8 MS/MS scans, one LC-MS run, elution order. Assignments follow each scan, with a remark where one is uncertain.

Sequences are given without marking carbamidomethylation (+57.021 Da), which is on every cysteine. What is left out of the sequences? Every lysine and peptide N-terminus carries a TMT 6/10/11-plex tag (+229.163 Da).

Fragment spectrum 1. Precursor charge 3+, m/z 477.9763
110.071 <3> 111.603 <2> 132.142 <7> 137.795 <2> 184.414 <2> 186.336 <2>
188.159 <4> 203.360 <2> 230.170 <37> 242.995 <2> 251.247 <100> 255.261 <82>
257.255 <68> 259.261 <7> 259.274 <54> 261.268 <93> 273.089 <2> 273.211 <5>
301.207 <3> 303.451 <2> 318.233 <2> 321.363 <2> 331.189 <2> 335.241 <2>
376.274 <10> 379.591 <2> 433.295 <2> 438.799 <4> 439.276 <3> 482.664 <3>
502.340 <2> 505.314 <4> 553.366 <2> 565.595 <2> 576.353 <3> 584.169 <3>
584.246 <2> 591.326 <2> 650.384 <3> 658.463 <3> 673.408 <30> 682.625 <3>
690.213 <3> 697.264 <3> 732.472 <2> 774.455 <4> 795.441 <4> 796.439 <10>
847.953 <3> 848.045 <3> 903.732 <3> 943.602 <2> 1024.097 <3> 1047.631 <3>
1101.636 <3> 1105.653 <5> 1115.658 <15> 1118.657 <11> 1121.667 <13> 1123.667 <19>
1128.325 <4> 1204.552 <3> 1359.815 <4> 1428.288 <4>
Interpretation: AKTPAEK - high
Interpreted peaks: 230.170 -> whole tag | 273.211 -> a1 | 301.207 -> b1 | 376.274 -> y1 | 505.314 -> y2 | 576.353 -> y3 | 658.463 -> b2 | 673.408 -> y4 | 774.455 -> y5

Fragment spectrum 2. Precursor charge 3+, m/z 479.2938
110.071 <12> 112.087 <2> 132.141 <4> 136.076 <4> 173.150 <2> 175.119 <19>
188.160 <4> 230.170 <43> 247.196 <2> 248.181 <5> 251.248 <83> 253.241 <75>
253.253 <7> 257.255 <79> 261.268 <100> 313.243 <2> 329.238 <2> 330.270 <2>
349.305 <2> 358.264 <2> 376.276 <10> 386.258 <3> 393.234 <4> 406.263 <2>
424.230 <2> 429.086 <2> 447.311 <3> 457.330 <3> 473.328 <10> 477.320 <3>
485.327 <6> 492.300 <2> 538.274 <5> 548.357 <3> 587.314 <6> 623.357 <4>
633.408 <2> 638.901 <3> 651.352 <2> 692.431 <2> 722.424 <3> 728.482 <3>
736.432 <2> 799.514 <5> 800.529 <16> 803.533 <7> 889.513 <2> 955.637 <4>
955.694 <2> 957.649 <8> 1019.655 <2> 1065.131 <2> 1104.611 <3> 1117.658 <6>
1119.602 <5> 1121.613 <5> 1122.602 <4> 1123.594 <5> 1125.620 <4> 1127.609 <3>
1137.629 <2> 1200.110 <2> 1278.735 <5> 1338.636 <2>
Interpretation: YVKPTVDR - low
Interpreted peaks: 112.087 -> immonium R-NH3 | 136.076 -> immonium Y | 175.119 -> y1 | 230.170 -> whole tag | 393.234 -> b1 | 492.300 -> b2 | 587.314 -> y5

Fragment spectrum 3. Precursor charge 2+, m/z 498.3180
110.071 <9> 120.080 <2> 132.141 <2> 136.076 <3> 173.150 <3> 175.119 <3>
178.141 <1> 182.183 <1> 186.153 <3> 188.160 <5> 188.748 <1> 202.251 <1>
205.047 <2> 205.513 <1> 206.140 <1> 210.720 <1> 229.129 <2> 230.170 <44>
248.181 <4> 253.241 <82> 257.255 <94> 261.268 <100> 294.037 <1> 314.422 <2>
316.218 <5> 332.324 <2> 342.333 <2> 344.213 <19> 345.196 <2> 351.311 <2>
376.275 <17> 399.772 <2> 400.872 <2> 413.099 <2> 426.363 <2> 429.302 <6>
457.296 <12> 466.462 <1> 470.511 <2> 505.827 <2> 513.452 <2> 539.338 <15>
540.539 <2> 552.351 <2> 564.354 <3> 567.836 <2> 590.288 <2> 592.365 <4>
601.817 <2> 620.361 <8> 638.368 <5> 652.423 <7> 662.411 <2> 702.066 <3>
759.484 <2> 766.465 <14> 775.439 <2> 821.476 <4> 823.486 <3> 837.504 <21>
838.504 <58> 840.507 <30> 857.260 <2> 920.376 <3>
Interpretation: no reliable match

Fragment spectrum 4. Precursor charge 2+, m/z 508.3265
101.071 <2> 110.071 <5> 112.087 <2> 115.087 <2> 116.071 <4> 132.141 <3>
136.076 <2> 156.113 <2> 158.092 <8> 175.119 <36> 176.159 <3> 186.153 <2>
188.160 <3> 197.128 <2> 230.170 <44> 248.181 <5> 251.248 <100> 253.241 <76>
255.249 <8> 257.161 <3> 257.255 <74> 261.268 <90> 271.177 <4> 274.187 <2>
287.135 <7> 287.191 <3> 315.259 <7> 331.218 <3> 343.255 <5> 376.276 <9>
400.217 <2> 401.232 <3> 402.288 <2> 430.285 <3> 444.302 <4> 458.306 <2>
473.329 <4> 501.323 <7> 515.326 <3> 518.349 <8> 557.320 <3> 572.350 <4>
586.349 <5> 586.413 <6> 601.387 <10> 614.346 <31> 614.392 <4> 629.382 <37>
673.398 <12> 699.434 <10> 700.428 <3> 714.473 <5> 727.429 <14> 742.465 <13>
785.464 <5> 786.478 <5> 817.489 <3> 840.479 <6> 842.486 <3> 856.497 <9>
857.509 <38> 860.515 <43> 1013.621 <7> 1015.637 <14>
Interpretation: LTGQIVR - moderate
Interpreted peaks: 101.071 -> immonium Q | 112.087 -> immonium R-NH3 | 158.092 -> y1-NH3 | 175.119 -> y1 | 230.170 -> whole tag | 257.161 -> y2-NH3 | 274.187 -> y2 | 315.259 -> a1 | 343.255 -> b1 | 444.302 -> b2 | 473.329 -> a3 | 501.323 -> b3 | 515.326 -> y4 | 572.350 -> y5 | 601.387 -> a4 | 629.382 -> b4 | 673.398 -> y6 | 714.473 -> a5 | 742.465 -> b5

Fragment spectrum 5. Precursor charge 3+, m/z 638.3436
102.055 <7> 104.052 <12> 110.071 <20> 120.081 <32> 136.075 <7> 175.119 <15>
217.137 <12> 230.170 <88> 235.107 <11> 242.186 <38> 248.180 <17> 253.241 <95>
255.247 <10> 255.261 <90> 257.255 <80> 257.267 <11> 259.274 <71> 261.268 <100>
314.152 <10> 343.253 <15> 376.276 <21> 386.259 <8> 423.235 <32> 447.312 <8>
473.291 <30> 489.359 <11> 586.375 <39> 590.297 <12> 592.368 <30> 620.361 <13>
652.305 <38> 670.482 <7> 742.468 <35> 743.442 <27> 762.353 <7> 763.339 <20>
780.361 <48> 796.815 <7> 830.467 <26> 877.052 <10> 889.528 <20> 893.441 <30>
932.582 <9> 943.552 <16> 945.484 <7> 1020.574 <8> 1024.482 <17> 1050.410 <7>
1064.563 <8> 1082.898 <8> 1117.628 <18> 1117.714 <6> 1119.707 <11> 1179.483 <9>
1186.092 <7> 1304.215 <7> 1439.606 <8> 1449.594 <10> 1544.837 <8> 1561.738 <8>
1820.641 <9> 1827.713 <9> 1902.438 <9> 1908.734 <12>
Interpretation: not identified

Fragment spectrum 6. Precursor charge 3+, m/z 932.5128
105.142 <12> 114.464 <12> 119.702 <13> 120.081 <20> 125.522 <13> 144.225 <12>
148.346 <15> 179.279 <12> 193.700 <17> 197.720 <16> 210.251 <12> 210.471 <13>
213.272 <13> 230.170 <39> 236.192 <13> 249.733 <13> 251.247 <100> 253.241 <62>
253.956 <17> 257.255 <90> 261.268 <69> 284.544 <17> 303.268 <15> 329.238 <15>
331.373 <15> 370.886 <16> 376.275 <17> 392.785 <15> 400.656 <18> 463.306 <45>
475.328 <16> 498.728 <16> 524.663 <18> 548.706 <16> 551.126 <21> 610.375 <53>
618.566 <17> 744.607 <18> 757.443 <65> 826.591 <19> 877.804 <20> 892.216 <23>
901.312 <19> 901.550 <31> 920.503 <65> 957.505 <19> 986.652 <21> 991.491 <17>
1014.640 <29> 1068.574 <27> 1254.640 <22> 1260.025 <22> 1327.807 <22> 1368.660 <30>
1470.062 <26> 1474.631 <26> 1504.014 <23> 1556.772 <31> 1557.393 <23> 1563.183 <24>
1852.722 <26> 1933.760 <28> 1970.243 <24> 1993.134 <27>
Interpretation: KAENIQTALDGEFYFFSK - high
Interpreted peaks: 120.081 -> immonium F | 230.170 -> whole tag | 376.275 -> y1 | 463.306 -> y2 | 610.375 -> y3 | 757.443 -> y4 | 901.550 -> b4 | 920.503 -> y5 | 1014.640 -> b5 | 1368.660 -> y9

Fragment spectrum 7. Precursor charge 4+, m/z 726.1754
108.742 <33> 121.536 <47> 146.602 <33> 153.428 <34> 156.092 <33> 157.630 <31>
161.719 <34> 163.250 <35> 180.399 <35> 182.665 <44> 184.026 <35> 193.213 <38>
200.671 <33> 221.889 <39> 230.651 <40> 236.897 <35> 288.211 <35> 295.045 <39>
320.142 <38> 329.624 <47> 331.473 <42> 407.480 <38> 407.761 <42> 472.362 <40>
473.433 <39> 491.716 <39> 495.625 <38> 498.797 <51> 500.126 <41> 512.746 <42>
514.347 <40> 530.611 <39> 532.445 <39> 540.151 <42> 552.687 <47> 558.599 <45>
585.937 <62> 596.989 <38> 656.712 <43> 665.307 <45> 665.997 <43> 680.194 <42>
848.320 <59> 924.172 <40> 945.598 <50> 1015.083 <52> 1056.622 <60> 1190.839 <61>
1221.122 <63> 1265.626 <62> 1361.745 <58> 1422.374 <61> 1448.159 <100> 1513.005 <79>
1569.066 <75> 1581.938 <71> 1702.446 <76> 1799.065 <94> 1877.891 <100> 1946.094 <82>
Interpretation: not identified

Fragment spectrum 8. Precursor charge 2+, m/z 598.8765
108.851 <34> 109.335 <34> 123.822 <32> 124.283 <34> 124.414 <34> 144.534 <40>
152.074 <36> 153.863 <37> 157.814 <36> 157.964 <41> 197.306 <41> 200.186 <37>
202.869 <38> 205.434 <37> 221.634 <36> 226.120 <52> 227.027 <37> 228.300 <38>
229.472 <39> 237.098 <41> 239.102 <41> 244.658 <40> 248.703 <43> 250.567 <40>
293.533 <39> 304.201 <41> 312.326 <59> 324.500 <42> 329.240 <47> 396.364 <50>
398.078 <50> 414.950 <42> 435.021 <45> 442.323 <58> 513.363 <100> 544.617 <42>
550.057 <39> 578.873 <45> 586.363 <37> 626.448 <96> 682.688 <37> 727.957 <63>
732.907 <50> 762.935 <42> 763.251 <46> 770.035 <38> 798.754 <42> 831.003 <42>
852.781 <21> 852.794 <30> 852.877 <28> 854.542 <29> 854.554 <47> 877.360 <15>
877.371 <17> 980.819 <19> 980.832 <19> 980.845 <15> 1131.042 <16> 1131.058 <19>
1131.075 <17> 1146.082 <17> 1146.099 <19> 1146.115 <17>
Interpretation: VLAILDPQV - low
Interpreted peaks: 329.240 -> b1 | 442.323 -> b2 | 513.363 -> b3 | 626.448 -> b4 | 854.554 -> b6

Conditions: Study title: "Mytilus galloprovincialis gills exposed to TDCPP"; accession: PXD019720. Biological source: Mytilus galloprovincialis. Conditions of this sample: run type: fraction series; material: gills; mixed conditions: control, solvent control (acetone) and TDCPP 10 µg/L at 7 and 28 days; extract: high pH reversed-phase peptide fraction; fraction: fraction 6. Enzymatic digestion was performed using trypsin. Run on LTQ Orbitrap Elite.